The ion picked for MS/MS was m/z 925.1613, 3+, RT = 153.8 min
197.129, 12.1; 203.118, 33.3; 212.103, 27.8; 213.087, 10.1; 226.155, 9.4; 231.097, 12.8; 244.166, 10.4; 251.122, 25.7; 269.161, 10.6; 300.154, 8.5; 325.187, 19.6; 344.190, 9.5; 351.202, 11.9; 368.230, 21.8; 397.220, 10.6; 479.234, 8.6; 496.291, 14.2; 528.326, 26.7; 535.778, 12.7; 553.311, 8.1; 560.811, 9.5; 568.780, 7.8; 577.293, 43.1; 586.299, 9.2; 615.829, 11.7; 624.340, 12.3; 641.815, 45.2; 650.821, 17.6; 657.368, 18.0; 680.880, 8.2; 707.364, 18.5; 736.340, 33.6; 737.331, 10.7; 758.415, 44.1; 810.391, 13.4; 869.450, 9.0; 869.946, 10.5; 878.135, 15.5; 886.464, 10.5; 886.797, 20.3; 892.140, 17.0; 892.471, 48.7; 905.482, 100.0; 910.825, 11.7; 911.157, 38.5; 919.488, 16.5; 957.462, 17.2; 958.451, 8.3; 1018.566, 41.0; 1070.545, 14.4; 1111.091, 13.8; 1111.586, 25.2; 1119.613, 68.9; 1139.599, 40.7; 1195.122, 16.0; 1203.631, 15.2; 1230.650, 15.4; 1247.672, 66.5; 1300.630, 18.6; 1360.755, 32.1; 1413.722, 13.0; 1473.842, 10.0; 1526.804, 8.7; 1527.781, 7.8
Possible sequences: {"(+43.01)-VPKQGPC(+57.02)FLTELIQTIFTEQRPK": "90%"}
Bonds covered: 17 of 22
From protein: Vitellogenin (NEMVEDRAFT_v1g205229, A7S177)
Protein positions: 417-439
Protein's organism: Nematostella vectensis
Assignments:
| m/z | ion |
|---|---|
| 244.166 | y2 |
| 528.326 | y4 |
| 657.368 | y5 |
| 758.415 | y6 |
| 905.482 | y7 |
| 1018.566 | y8 |
| 1119.613 | y9 |
| 1247.672 | y10 |
| 624.340 | y10^2 |
| 1360.755 | y11 |
| 680.880 | y11^2 |
| 1473.842 | y12 |
| 1111.091 | y18^2 |
| 1139.599 | y19^2 |
| 1203.631 | y20^2 |
| 368.230 | b3 |
| 496.291 | b4 |
| 553.311 | b5 |
| 810.391 | b7 |
| 957.462 | b8 |
| 479.234 | b8^2 |
| 1070.545 | b9 |
| 535.778 | b9^2 |
| 586.299 | b10^2 |
| 1300.630 | b11 |
| 650.821 | b11^2 |
| 1413.722 | b12 |
| 707.364 | b12^2 |
| 1526.804 | b13 |
| 226.155 | y2-H2O |
| 1230.650 | y10-NH3 |
| 615.829 | y10-NH3^2 |
| 1195.122 | y20-NH3^2 |
| 351.202 | b3-NH3 |
| 577.293 | b10-H2O^2 |
| 641.815 | b11-H2O^2 |
| 869.450 | b15-H2O^2 |
| 869.946 | b15-NH3^2 |
| 919.488 | parent-NH3^3 |
| 213.087 | TE-H2O internal |
| 231.097 | TE internal |
| 1111.586 | y18^2 isotope |

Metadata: Species of origin: Nematostella vectensis. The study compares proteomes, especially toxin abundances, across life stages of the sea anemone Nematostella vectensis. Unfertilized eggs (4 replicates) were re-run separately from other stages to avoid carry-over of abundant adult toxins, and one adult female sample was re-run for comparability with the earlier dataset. The protein sample was treated with trypsin for digestion. Spectra from Q Exactive, fragmentation method HCD.